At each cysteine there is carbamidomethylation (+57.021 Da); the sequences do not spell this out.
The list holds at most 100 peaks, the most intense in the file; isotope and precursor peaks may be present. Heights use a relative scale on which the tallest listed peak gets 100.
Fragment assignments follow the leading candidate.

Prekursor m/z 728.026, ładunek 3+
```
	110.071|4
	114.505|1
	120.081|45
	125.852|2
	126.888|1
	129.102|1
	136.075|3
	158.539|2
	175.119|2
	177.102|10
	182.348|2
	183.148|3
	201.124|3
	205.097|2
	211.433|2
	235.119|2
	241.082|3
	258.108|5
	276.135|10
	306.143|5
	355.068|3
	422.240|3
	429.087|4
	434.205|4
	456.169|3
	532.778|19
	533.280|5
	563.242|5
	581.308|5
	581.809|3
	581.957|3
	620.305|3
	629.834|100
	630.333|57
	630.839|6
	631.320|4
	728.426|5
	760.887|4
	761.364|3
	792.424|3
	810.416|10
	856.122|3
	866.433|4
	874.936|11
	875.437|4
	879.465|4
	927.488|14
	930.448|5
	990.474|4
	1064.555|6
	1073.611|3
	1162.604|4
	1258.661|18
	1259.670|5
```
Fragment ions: 175.119 [y1], 927.488 [y7], 1064.555 [y8], 532.778 [y8^2+], 581.308 [y9^2+], 1258.661 [y10], 629.834 [y10^2+], 760.887 [y12^2+], 810.416 [y13^2+], 874.936 [y14^2+], 306.143 [b3], 434.205 [b4], 563.242 [b5], 866.433 [y14-NH3^2+], 930.448 [y15-NH3^2+], 177.102 [int GF-CO], 201.124 [int SL], 205.097 [int GF], 235.119 [int PH], 258.108 [int QE], 276.135 [int FQ], 110.071 [imm(H)], 120.081 [imm(F)], 136.075 [imm(Y)], 533.280 [y8^2+ 13C], 581.809 [y9^2+ 13C], 630.333 [y10^2+ 13C], 630.839 [y10^2+ 13C2], 875.437 [y14^2+ 13C], 1259.670 [y10 13C]
Ranked matches:
1. TGFQEVFDPPHYELFSLR | 0.99
Mods: none; Chemical formula: C103H144N24O29; Bonds covered: 9 of 17; Protein's organism: Homo sapiens; Order not shown by the fragments: T1-F3, F7-D8, Y12-L17

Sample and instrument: The sample derives from Homo sapiens. Cleavage enzyme: trypsin. Fragmentation mode: HCD.